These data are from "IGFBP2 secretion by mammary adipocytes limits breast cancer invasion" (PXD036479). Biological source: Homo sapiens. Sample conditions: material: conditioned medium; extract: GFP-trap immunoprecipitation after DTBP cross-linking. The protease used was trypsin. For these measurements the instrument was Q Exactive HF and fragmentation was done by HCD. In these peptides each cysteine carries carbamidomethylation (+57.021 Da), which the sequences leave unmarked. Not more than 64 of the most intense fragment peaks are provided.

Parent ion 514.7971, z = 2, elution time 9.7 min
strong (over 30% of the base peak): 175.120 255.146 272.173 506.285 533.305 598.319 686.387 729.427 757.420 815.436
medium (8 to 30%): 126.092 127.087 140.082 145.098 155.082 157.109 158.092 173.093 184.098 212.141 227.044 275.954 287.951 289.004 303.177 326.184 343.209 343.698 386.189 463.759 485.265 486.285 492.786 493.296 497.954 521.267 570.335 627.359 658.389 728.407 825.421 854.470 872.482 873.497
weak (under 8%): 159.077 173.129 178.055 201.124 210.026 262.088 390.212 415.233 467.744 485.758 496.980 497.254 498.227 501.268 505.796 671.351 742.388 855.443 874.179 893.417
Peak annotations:
mz,ion
175.120,y1
272.173,y2
343.209,y3
728.407,y6
173.093,b2
686.387,b6
343.698,b6²⁺
757.420,b7
854.470,b8
157.109,y1-H2O
158.092,y1-NH3
255.146,y2-NH3
326.184,y3-NH3
155.082,b2-H2O
145.098,a2
658.389,a6
729.427,a7
505.796,precursor-H2O²⁺
506.285,precursor-NH3²⁺
Potential peptides:
* TAKEKQAPR | 95%
Modifications: none
Matched intensity: 52%
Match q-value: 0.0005
From protein: Androglobin (ADGB, Q8N7X0)
Location: 1333-1341
Taxon: Homo sapiens
Neutral mass: 1027.580 Da
Stretches of unproven order: T1-A2, E4-Q6